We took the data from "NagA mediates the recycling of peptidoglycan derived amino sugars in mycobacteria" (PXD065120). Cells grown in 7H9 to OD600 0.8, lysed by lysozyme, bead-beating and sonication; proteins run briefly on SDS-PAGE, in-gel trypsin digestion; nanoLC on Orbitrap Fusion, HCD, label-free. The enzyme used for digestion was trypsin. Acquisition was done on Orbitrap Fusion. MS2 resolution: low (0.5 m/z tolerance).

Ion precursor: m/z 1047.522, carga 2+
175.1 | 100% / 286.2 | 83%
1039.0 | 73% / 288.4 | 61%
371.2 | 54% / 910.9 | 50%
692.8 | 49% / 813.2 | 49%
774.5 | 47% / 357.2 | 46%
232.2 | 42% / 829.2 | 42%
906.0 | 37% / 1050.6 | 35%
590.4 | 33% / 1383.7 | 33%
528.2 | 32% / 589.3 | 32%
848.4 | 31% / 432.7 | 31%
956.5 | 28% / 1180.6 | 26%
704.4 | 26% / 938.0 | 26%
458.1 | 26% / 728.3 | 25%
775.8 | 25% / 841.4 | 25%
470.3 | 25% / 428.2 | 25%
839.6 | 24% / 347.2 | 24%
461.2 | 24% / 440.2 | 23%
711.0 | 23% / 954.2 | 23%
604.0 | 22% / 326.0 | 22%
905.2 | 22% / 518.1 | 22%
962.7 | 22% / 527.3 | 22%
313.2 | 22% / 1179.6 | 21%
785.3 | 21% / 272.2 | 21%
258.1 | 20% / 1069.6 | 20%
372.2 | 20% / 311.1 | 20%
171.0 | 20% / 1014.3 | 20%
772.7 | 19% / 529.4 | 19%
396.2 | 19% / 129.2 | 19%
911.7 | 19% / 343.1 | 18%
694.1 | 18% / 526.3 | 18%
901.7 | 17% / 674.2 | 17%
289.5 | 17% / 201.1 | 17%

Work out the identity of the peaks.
{"175.1": "y1 +R", "288.4": "y2 +I", "589.3": "y5 +ATE", "704.4": "y6 +D", "841.4": "y7 +H", "1179.6": "y10 +SHN", "590.4": "y10^2", "1383.7": "y12 +GF", "813.2": "y15^2 +GLA", "848.4": "y16^2 +A", "905.2": "y17^2 +I", "962.7": "y18^2 +D", "171.0": "b2 +VA", "286.2": "b3 +D", "470.3": "b5 +IA", "527.3": "b6 +G", "258.1": "a3", "371.2": "a4", "839.6": "b17^2 or y16-18^2", "1039.0": "precursor-18^2"}

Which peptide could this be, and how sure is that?
VADIAGLAGFSHNHDATEIR - 99%

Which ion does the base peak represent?
m/z 175.1 is identified as y1, representing the last residue (R), charge 1+.

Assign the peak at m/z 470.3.
The ion observed at m/z 470.3 is b5. It represents the first 5 residues (VADIA), charge 1+.